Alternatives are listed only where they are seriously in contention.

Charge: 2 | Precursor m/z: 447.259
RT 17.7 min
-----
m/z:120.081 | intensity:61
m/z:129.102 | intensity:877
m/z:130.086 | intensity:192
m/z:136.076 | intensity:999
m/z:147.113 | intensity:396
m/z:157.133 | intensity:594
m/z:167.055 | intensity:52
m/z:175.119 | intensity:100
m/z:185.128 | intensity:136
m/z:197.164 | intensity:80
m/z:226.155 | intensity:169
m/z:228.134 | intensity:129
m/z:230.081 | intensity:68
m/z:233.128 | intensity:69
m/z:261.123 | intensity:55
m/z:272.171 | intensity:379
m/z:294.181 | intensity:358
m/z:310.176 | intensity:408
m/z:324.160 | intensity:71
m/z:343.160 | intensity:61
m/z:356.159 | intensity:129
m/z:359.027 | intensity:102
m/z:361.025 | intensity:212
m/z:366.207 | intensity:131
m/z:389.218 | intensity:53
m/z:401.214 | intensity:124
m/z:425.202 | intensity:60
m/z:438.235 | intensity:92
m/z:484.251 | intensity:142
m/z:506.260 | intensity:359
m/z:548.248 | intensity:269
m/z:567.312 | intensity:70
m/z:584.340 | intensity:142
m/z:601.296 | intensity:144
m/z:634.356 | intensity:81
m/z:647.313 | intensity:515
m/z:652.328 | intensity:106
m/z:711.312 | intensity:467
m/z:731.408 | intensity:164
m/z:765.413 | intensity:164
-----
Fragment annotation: 147.11 -> y1 +K | 310.18 -> y2 +Y | 425.20 -> y3 +D | 652.33 -> y5 +NL | 765.41 -> y6 +L | 584.34 -> b5 | 129.10 -> y1-H2O | 130.09 -> y1-NH3 | 226.16 -> b4-H2O^2+ | 567.31 -> b5-NH3 | 343.16 -> internal-NLD | 136.08 -> immonium Y
First choice: KLNLDYK (near certain)
Modifications: none
Theoretical neutral mass: 892.5018 Da
Cleavages seen: 5 of 6
Order not fixed by the main ion series: N3-L4

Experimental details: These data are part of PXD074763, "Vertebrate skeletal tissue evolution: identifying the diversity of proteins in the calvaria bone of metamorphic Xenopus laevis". The sample originates from Xenopus laevis. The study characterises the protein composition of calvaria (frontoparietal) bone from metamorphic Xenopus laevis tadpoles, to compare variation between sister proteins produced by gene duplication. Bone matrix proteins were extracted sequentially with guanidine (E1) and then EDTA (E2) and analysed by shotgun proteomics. Conditions of this sample: material: calvaria bone (frontoparietal); time: stage NF60 (metamorphic tadpole). Digestion of the proteins employed trypsin. These are HCD spectra acquired on Q Exactive HF-X.